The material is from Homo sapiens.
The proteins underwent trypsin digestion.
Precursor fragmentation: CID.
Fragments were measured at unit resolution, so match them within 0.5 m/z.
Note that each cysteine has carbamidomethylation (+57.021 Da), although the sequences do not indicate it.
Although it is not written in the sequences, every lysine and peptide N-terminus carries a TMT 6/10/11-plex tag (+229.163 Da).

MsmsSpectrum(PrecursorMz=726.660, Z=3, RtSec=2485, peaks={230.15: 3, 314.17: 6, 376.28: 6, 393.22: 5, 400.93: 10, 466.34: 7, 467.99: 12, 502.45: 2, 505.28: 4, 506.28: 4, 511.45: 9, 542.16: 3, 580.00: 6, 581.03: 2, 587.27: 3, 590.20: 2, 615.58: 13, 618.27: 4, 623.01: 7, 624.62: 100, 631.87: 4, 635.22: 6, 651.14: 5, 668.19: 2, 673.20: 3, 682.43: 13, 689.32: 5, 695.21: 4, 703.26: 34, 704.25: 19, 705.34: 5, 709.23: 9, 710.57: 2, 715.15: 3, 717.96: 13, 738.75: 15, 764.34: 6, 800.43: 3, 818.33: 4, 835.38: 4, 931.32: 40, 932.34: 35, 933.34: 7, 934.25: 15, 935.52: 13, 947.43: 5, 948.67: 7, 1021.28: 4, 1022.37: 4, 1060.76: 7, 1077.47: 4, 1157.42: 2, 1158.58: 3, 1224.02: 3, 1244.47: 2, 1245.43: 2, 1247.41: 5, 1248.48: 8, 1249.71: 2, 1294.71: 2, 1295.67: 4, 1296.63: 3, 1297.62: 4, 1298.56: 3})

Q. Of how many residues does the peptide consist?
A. Its length is 17 residues.

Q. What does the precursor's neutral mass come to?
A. From (m/z − 1.00728) × 3 we get 2176.958 Da.

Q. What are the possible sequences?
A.
  CEALPMPESPDAANCMR (near certain, 99%)

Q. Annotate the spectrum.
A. b_5(2+) = 400.93 | y_8(2+) = 467.99 | y_9(2+) = 511.45 | b_3 = 590.20 | y_11-NH3(2+) or y_11-H2O(2+) = 615.58 | y_11(2+) = 624.62 | y_5 = 651.14 | b_4 = 703.26 | b_4 M+1 = 704.25 | y_13(2+) = 738.75 | b_12(2+) = 764.34 | b_5 = 800.43 | b_6 = 931.32 | y_8 = 934.25 | y_9 = 1021.28 | b_8 = 1157.42 | b_9 = 1244.47 | y_11 = 1247.41

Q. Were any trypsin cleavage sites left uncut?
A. Missed cleavages: none.

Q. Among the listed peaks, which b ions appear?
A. b3, b4, b5, b6, b8, b9 and b12.

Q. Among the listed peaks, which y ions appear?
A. y5, y8, y9, y11 and y13.